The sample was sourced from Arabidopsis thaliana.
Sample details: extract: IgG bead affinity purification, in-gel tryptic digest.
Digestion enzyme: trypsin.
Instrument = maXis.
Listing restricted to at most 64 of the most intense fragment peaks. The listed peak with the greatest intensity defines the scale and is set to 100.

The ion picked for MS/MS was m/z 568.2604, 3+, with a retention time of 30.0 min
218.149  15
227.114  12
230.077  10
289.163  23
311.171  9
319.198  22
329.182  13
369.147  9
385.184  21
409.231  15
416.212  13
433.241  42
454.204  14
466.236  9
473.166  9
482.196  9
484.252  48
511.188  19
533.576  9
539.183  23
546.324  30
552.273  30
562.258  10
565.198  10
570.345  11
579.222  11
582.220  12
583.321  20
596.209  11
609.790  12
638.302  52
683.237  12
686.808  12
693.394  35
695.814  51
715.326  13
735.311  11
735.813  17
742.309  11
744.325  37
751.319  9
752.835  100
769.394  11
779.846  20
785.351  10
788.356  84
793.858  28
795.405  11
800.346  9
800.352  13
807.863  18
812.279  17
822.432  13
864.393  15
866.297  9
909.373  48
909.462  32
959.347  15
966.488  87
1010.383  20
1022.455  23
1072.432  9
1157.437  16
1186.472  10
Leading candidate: (+26)-TANDGDHGSEFLNTAK, probability 70%; or none of these, probability 30%
Observed mass: 1701.759 Da
What each peak is: 218.149 is y2+, 319.198 is y3+, 433.241 is y4+, 546.324 is y5+, 693.394 is y6+, 822.432 is y7+, 909.462 is y8+, 966.488 is y9+, 552.273 is y10++, 609.790 is y11++, 638.302 is y12++, 695.814 is y13++, 752.835 is y14++, 788.356 is y15++, 369.147 is b7++, 1010.383 is b10+, 1157.437 is b11+, 579.222 is b11++, 416.212 is y4-NH3+, 686.808 is y13-H2O++, 744.325 is y14-NH3++, 779.846 is y15-NH3++, 582.220 is b6-H2O+, 562.258 is precursor-H2O+++, 230.077 is int. ND, 311.171 is int. LNT-H2O, 329.182 is int. LNT